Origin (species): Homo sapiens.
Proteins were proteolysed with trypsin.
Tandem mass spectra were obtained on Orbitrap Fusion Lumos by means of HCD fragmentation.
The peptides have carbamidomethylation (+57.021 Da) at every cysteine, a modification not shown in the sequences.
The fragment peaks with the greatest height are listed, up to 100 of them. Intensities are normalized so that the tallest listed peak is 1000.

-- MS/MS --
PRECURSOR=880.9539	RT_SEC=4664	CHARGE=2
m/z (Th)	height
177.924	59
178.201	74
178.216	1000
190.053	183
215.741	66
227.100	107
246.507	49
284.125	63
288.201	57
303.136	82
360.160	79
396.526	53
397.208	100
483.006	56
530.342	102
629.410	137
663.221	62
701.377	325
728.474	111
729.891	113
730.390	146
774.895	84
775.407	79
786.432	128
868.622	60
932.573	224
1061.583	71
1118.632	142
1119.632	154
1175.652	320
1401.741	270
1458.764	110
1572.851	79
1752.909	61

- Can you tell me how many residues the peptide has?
  15 amino acid residues.

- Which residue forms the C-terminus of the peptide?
  R (arginine).

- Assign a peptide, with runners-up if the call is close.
  [+42.0106]-M[+15.9949]LGPEGGEGFVVK[+114.0429]LR [99%]

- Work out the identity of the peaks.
  y12++: 701.38
y10: 1175.65
y12: 1401.74
y7: 932.57
b1: 190.05
y9 13C: 1119.63
y13++ 13C: 730.39
y9: 1118.63
y4: 629.41
y14++: 786.43
y13++: 729.89
y5: 728.47
y13: 1458.76
internal PE: 227.10
y3: 530.34
internal LGPE: 397.21
b2: 303.14
b3: 360.16
internal GPE: 284.13
y2: 288.20

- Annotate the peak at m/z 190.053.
  At m/z 190.053: b1, corresponding to the first residue (M), charge 1+.

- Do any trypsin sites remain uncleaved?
  Count: 0.

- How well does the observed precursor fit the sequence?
  The m/z calculates to 880.9536, so the error is +0.3 ppm.